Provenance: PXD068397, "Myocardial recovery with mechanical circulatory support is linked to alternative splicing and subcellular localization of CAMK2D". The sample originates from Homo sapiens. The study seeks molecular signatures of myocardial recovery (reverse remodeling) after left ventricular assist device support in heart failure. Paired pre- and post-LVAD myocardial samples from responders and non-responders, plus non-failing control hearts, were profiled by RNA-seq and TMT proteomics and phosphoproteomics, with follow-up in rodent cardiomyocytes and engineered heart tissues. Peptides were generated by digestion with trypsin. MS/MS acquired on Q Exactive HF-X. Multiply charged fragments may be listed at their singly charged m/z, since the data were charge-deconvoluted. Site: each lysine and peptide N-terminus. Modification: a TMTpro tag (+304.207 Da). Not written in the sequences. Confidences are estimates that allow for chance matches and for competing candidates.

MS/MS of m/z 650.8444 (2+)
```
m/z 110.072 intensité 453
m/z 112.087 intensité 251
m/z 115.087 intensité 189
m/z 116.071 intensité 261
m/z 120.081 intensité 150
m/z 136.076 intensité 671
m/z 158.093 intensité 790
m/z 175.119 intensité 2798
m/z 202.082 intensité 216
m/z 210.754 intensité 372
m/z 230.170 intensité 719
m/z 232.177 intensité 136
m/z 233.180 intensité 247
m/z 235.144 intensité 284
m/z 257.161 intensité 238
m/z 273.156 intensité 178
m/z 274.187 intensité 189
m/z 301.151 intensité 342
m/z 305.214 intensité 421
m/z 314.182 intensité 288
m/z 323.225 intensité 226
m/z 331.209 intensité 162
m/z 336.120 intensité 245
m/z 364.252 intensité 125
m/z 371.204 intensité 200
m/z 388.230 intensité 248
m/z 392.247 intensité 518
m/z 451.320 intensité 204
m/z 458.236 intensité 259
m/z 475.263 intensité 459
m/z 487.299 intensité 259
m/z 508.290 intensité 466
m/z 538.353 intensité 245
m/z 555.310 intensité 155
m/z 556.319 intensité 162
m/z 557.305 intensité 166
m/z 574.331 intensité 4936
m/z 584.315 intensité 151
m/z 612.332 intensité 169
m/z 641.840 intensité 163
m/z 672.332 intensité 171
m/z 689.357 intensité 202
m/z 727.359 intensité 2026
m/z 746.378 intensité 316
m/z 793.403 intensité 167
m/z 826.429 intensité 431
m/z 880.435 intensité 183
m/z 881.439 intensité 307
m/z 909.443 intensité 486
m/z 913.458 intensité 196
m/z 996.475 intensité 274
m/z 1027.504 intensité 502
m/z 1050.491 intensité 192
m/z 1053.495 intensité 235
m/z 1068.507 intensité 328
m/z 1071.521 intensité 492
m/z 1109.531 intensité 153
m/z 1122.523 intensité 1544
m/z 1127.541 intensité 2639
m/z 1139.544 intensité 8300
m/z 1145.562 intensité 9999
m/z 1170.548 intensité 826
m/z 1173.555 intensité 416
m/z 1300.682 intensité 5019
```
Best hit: SYGDVSGGVR
Reliability: 99%
Molecular formula: C49[13C]7H90N14[15N]2O19
Monoisotopic mass: 1299.6744 Da
Cleavages seen: 9 of 9
Protein: Actin-binding LIM protein 1 (ABLIM1, O14639)
Stretches of unproven order: none
Peak labels: R-NH3 immonium at 112.087; Y immonium at 136.076; y1-NH3 at 158.093; y1 at 175.119; internal SGG at 202.082; y2-NH3 at 257.161; y2 at 274.187; internal VSGG at 301.151; intact tag at 305.214; y3-NH3 at 314.182; y3 at 331.209; internal YGD at 336.120; a1 at 364.252; y4-NH3 at 371.204; y4 at 388.230; b1 at 392.247; y5-NH3 at 458.236; y5 at 475.263; b2 at 555.310; y6-H2O at 556.319; y6-NH3 at 557.305; y6 at 574.331; b3 at 612.332; prec-H2O^2 at 641.840; y7-NH3 at 672.332; y7 at 689.357; b4 at 727.359; y8 at 746.378; b5 at 826.429; y9 at 909.443; b6 at 913.458; b8 at 1027.504; prec at 1300.682